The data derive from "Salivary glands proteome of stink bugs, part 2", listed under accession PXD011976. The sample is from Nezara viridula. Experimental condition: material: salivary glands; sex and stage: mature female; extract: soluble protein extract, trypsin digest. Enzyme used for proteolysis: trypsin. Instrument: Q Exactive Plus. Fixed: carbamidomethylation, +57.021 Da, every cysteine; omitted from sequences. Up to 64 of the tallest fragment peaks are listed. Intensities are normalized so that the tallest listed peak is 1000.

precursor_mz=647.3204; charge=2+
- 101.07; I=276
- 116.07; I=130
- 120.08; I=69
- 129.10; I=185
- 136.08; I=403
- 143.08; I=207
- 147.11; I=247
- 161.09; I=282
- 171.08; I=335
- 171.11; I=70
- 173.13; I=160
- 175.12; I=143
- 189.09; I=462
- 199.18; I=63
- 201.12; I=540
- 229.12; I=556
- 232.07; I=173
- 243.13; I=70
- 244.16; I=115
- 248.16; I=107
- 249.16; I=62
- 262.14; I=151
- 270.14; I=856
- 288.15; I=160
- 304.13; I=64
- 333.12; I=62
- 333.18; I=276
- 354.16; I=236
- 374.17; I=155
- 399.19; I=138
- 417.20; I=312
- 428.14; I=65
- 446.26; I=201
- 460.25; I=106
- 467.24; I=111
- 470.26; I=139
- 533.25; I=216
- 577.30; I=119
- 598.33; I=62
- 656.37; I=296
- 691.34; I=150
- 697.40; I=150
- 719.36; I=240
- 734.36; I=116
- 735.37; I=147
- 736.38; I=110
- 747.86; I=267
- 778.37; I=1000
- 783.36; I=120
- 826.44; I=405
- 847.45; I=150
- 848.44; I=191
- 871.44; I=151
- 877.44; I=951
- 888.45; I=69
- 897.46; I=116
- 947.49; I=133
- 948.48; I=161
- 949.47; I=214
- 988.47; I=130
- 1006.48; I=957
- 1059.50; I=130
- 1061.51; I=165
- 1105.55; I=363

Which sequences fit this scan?
  STVEVSNMLADK | near certain, 99%

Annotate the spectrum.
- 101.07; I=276 [?]
- 116.07; I=130 [?]
- 120.08; I=69 [?]
- 129.10; I=185 [y1-H2O]
- 136.08; I=403 [?]
- 143.08; I=207 [?]
- 147.11; I=247 [y1]
- 161.09; I=282 [a2]
- 171.08; I=335 [b2-H2O]
- 171.11; I=70 [?]
- 173.13; I=160 [int TV-CO]
- 175.12; I=143 [?]
- 189.09; I=462 [b2]
- 199.18; I=63 [?]
- 201.12; I=540 [int TV]
- 229.12; I=556 [int VE]
- 232.07; I=173 [?]
- 243.13; I=70 [?]
- 244.16; I=115 [?]
- 248.16; I=107 [?]
- 249.16; I=62 [?]
- 262.14; I=151 [y2]
- 270.14; I=856 [b3-H2O]
- 288.15; I=160 [b3]
- 304.13; I=64 [?]
- 333.12; I=62 [int SNM]
- 333.18; I=276 [y3]
- 354.16; I=236 [?]
- 374.17; I=155 [?]
- 399.19; I=138 [b4-H2O]
- 417.20; I=312 [b4]
- 428.14; I=65 [?]
- 446.26; I=201 [y4]
- 460.25; I=106 [?]
- 467.24; I=111 [?]
- 470.26; I=139 [?]
- 533.25; I=216 [?]
- 577.30; I=119 [y5]
- 598.33; I=62 [?]
- 656.37; I=296 [?]
- 691.34; I=150 [y6]
- 697.40; I=150 [?]
- 719.36; I=240 [?]
- 734.36; I=116 [?]
- 735.37; I=147 [?]
- 736.38; I=110 [?]
- 747.86; I=267 [?]
- 778.37; I=1000 [y7]
- 783.36; I=120 [?]
- 826.44; I=405 [?]
- 847.45; I=150 [?]
- 848.44; I=191 [?]
- 871.44; I=151 [?]
- 877.44; I=951 [y8]
- 888.45; I=69 [?]
- 897.46; I=116 [?]
- 947.49; I=133 [?]
- 948.48; I=161 [?]
- 949.47; I=214 [?]
- 988.47; I=130 [y9-H2O]
- 1006.48; I=957 [y9]
- 1059.50; I=130 [?]
- 1061.51; I=165 [?]
- 1105.55; I=363 [y10]

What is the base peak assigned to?
m/z: 778.37 | Ion: y7 | Description: the last 7 residues (SNMLADK), charge 1+

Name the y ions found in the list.
y1, y2, y3, y4, y5, y6, y7, y8, y9 and y10.

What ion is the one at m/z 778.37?
m/z 778.37: y7, the last 7 residues (SNMLADK), charge 1+.

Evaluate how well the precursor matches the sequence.
The calculated value is m/z 647.3214, and the resulting error is -1.5 ppm.